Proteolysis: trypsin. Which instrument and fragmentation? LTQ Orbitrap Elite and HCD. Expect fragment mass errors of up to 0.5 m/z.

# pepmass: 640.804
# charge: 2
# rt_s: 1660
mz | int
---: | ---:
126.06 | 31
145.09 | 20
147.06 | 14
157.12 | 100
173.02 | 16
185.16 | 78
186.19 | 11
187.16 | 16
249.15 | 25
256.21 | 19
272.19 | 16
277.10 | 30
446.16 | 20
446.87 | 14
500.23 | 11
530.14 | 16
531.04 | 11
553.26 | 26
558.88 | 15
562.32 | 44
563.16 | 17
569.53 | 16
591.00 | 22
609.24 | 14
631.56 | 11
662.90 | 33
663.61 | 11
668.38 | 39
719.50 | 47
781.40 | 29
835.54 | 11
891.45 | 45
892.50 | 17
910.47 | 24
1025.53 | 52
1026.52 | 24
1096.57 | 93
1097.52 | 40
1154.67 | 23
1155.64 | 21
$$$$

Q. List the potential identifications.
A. {"ALADEIDDQYK": 0.99}

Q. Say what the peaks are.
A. 147.06 [y1+] | 157.12 [a2+] | 185.16 [b2+] | 256.21 [b3+] | 446.87 [y7-H2O++] | 500.23 [b5+] | 553.26 [y4+] | 668.38 [y5+] | 781.40 [y6+] | 910.47 [y7+] | 1025.53 [y8+] | 1026.52 [y8+ M+1] | 1096.57 [y9+] | 1097.52 [y9+ M+1]